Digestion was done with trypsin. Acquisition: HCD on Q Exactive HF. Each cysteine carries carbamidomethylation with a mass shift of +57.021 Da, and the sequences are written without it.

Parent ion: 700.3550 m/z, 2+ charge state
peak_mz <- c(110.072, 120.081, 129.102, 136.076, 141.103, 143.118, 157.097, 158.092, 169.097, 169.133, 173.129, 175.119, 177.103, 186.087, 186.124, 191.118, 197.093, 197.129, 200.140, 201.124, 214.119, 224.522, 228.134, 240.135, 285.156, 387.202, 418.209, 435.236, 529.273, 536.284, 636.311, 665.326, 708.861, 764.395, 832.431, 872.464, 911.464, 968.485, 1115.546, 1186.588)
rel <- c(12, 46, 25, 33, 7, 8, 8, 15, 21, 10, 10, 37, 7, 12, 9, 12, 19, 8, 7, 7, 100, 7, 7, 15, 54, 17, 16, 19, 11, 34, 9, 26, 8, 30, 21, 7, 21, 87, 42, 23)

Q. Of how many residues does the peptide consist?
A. The peptide is 12 residues long.

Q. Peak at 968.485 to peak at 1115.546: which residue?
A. The peaks are 147.061 apart, matching phenylalanine (F) with residue mass 147.068.

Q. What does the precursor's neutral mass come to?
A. 1398.695 Da, the result of (m/z minus 1.00728) times 2.

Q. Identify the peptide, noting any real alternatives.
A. VNAFGFVETPYR 0.99

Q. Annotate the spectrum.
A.
  214.119 b_2
  968.485 y_8
  285.156 b_3
  120.081 F immonium
  1115.546 y_9
  175.119 y_1
  536.284 y_4
  136.076 Y immonium
  764.395 y_6
  665.326 y_5
  1186.588 y_10
  911.464 y_7
  435.236 y_3
  197.093 b_2-NH3
  418.209 y_3-NH3
  158.092 y_1-NH3
  186.087 int(NA)
  186.124 a_2
  636.311 b_6

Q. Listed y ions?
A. y1, y3, y4, y5, y6, y7, y8, y9 and y10.

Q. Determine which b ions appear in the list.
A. b2, b3 and b6.